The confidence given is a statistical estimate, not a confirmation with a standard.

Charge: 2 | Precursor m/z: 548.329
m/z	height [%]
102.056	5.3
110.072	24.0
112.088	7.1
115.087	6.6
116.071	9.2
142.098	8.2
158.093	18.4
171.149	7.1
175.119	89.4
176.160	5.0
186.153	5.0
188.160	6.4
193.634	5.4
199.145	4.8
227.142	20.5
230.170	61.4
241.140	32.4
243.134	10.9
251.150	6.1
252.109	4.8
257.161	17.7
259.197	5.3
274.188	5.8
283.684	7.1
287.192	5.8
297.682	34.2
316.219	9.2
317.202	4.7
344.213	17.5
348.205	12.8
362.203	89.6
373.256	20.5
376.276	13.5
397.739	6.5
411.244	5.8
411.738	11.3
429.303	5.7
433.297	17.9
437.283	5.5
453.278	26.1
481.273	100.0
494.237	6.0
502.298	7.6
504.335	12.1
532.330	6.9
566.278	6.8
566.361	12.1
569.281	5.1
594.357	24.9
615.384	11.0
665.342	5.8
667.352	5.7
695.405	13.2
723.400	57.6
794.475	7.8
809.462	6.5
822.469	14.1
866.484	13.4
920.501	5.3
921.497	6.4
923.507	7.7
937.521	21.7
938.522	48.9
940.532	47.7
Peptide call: [TMT6plex]-GGHLEVVR
ID confidence: 0.99
Elemental formula: C45[13C]4H83N14[15N]O13 | Intensity explained: 66% | Protein: Ankyrin repeat domain-containing protein 2 (Ankrd2, Q9WV06) | Protein's organism: Mus musculus | Order not shown by the fragments: none
Identified fragments:
102.056 E immonium
110.072 H immonium
112.088 R-NH3 immonium
158.093 y1-NH3
171.149 internal-VV-CO
175.119 y1
199.145 internal-VV
230.170 intact tag
243.134 internal-LE
251.150 internal-HL
257.161 y2-NH3
259.197 a1
274.188 y2
287.192 b1
297.682 b4++
316.219 a2
344.213 b2
362.203 b5++
373.256 y3
411.738 b6++
453.278 a3
481.273 b3
502.298 y4
566.361 a4
594.357 b4
615.384 y5
695.405 a5
723.400 b5
794.475 a6
809.462 y7
822.469 b6

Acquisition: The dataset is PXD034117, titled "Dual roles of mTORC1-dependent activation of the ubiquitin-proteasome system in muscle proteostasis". Sample: Mus musculus. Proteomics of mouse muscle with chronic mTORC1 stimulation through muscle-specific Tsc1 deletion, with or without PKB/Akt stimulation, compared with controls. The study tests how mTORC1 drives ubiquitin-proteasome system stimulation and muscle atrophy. Enzyme used for proteolysis: trypsin. Analysis was carried out on Q Exactive HF.